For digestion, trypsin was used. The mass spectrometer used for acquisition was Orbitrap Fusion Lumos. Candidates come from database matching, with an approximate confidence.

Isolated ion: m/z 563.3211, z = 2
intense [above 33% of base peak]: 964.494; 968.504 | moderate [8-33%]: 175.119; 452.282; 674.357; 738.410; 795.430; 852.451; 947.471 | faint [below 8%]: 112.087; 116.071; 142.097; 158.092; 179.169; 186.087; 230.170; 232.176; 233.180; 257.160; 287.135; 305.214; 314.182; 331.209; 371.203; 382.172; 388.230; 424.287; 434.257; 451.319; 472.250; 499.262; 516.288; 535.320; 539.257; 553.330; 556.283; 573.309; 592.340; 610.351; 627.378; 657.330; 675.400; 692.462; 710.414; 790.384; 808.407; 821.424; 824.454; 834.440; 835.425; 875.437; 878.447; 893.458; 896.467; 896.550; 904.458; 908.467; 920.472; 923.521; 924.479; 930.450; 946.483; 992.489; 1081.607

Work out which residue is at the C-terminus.
R, arginine.

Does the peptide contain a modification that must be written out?
Yep: a TMTpro tag on the N-terminus.

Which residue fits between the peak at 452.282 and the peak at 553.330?
That is a gap of 101.048, so it matches threonine (T) (residue mass 101.048).

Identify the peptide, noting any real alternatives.
[TMTpro]-FTGQGGVR (near certain)

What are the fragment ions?
112.087 imm R-NH3
158.092 y1-NH3
175.119 y1
257.160 y2-NH3
287.135 int. TGQ
305.214 intact tag
314.182 y3-NH3
331.209 y3
371.203 y4-NH3
388.230 y4
424.287 a1
452.282 b1
499.262 y5-NH3
516.288 y5
535.320 b2-H2O
553.330 b2
556.283 y6-NH3
573.309 y6
592.340 b3-H2O
610.351 b3
657.330 y7-NH3
674.357 y7
710.414 a4
738.410 b4
795.430 b5
824.454 a6
834.440 b6-H2O
835.425 b6-NH3
852.451 b6

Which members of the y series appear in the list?
y1, y3, y4, y5, y6 and y7.